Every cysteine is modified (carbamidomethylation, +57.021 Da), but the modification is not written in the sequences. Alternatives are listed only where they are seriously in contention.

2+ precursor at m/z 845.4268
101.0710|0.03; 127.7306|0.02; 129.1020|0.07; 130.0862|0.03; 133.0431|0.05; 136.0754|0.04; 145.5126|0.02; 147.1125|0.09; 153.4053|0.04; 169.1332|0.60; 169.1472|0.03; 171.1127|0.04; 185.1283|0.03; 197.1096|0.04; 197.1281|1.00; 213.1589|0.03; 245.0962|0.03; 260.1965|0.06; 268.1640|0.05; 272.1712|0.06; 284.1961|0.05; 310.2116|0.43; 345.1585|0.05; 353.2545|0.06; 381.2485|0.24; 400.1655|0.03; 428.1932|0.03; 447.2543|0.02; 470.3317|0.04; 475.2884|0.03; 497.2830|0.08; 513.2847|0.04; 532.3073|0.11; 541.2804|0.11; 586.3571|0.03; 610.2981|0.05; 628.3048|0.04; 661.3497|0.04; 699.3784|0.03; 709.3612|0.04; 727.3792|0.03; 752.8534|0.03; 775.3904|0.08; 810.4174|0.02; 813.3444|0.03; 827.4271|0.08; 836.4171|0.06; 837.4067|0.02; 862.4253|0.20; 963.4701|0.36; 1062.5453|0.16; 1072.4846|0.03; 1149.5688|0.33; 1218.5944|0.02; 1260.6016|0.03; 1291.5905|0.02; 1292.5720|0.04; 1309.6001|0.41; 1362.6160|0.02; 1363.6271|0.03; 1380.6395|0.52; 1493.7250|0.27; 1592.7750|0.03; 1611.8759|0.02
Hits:
* PVIACSVTSNEGSQLK - 99%
Theoretical neutral mass: 1688.8403 Da
Bonds covered: 13 of 15
Protein: Ribosomal protein eL8/eL30/eS12/Gadd45 domain-containing protein (AXG93_2035s1750, A0A176VR40)
Organism: Marchantia polymorpha
Peak labels:
147.1125,y1 +K
260.1965,y2 +L
475.2884,y4 +SQ
532.3073,y5 +G
661.3497,y6 +E
775.3904,y7 +N
862.4253,y8 +S
963.4701,y9 +T
1062.5453,y10 +V
1149.5688,y11 +S
1309.6001,y12 +C
1380.6395,y13 +A
1493.7250,y14 +I
197.1281,b2 +PV
310.2116,b3 +I
381.2485,b4 +A
541.2804,b5 +C
628.3048,b6 +S
727.3792,b7 +V
129.1020,y1-H2O
130.0862,y1-NH3
1291.5905,y12-H2O
1292.5720,y12-NH3
610.2981,b6-H2O
810.4174,b8-H2O
169.1332,a2
353.2545,a4
513.2847,a5
836.4171,p-H2O^2
185.1283,IA internal
213.1589,VI internal
284.1961,VIA internal
345.1585,IAC internal
101.0710,Imm-Q
133.0431,Imm-C(cam)

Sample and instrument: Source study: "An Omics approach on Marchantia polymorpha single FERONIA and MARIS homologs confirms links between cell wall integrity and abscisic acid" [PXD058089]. Sample: Marchantia polymorpha. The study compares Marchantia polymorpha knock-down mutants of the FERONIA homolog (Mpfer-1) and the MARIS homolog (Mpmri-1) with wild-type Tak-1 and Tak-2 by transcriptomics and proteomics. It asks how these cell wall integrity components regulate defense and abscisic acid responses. Sample conditions: run type: fraction series; material: thallus with rhizoids; pooled conditions: Tak-1, Tak-2, Mpfer-1, Mpmri-1; extract: strong cation exchange fractionation; fraction: SCX fraction 5. Digestion was done with trypsin. Data were collected with HCD fragmentation on Q Exactive Plus.